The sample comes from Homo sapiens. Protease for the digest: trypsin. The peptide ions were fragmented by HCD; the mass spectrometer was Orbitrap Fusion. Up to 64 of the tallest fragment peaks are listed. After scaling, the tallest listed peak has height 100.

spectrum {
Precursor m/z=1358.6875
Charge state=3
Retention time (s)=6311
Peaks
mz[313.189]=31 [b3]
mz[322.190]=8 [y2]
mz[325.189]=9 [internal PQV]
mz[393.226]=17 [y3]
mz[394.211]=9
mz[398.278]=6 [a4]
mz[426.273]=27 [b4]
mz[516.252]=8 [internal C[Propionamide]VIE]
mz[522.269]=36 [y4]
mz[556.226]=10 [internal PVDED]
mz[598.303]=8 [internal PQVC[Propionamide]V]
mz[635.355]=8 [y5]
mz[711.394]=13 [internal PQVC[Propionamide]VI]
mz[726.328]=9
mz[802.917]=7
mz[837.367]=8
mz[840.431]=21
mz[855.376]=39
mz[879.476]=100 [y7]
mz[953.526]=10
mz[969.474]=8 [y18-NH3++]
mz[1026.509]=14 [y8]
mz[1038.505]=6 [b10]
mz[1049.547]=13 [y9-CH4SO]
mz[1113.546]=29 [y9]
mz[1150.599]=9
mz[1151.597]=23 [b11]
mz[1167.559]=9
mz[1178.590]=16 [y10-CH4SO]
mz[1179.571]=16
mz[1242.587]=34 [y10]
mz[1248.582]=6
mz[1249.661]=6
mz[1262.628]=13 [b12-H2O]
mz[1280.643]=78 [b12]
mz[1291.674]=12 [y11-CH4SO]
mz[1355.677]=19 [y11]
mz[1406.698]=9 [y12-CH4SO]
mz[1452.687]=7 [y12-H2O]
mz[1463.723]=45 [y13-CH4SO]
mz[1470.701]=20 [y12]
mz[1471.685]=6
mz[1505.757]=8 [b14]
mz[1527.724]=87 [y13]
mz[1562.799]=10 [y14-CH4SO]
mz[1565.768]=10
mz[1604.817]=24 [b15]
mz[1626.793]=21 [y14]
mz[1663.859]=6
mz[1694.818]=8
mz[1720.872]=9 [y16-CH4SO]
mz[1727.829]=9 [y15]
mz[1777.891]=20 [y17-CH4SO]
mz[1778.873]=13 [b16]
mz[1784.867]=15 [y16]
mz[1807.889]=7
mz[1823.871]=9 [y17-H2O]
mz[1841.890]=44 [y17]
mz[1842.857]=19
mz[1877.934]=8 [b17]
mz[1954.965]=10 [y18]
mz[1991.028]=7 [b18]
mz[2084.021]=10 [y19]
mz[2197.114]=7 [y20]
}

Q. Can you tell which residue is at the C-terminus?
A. Arginine, R.

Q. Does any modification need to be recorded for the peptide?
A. Yes, modified as follows: propionamide on C16 and oxidation on M30.

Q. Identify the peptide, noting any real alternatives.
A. {"QALIPVDEDGLEPQVC[Propionamide]VIELGGTVGDIESM[Oxidation]PFIEAFR": "probable"}